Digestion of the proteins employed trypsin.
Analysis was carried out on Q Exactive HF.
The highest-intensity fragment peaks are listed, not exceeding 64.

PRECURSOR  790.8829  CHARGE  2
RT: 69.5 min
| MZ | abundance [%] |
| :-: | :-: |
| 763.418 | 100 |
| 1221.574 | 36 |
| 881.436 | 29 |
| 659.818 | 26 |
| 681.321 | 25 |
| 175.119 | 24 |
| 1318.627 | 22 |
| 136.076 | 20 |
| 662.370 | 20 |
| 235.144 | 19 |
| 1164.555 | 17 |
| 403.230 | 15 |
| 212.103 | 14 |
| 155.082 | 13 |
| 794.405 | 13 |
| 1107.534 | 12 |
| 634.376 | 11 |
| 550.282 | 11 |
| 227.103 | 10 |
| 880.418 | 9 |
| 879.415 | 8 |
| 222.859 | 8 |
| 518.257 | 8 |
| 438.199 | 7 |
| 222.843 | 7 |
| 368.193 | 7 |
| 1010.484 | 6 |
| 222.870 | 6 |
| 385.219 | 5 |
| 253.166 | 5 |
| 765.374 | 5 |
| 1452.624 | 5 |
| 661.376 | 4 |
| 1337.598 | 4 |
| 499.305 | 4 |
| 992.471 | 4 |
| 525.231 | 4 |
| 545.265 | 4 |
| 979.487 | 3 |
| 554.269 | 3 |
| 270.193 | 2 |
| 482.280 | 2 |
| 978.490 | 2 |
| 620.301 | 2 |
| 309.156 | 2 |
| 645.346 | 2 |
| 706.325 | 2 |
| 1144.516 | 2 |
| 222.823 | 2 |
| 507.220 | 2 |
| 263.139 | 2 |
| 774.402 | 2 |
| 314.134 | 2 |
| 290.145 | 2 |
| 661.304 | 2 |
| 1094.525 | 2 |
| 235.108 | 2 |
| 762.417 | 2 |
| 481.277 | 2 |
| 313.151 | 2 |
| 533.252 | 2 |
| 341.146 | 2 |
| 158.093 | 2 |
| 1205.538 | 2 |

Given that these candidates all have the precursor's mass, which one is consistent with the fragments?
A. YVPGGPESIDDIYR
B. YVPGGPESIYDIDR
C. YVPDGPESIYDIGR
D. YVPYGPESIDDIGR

Select B (YVPGGPESIYDIDR). For the b and y ions, the match counts are 12 for A, 15 for B, 5 for C and 5 for D.

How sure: confident, 99%
Annotated peaks:
136.076: Imm-Y
155.082: PG internal
158.093: y1-NH3
175.119: y1
212.103: PGG internal
227.103: PE internal
235.144: a2
263.139: b2
290.145: y2
309.156: PGGP internal
314.134: PES internal
341.146: GGPE internal
385.219: y3-H2O
403.230: y3
438.199: PGGPE internal
518.257: y4
525.231: PGGPES internal
545.265: y9-H2O++
554.269: y9++
659.818: y12++
681.321: y5
794.405: y6
881.436: y7
992.471: y8-H2O
1010.484: y8
1107.534: y9
1164.555: y10
1221.574: y11
1318.627: y12